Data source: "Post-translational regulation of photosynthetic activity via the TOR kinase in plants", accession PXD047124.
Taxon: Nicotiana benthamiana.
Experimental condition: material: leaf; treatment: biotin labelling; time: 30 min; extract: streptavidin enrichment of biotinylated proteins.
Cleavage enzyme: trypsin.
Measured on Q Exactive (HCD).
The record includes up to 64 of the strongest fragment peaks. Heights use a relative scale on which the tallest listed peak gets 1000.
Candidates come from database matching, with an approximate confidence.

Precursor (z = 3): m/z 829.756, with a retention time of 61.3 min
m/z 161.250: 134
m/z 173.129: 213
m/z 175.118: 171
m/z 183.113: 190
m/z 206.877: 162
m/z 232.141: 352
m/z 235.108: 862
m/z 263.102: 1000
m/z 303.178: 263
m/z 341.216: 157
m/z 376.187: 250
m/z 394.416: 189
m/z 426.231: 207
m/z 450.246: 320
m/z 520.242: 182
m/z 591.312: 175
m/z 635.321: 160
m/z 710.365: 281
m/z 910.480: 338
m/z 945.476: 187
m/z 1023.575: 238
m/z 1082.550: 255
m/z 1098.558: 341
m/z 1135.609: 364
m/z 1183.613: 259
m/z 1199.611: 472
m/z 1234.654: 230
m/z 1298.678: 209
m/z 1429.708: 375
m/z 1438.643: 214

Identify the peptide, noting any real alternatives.
DFIGSPTNLIMVTSTSLM[Oxidation]LFAGR
Assignment confidence: 99%
Also possible: n/a

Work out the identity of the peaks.
175.118 = y(1) | 232.141 = y(2) | 235.108 = a(2) | 263.102 = b(2) | 303.178 = y(3) | 341.216 = NLI internal | 376.187 = b(3) | 426.231 = PTNL internal | 450.246 = y(4) | 520.242 = b(5) | 710.365 = y(6) | 910.480 = y(8) | 945.476 = b(9) | 1098.558 = y(10) | 1135.609 = y(11)-CH4SO | 1199.611 = y(11) | 1298.678 = y(12) | 1429.708 = y(13)

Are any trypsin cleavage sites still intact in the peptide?
The peptide contains none.

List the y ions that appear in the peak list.
y1, y2, y3, y4, y6, y8, y10, y11, y12 and y13.

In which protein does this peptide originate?
Photosystem I reaction center subunit psaK, chloroplastic (LOC104235699, A0A1U7XDS8, Nicotiana sylvestris), residues 47 to 69 (shared; other genes: 4).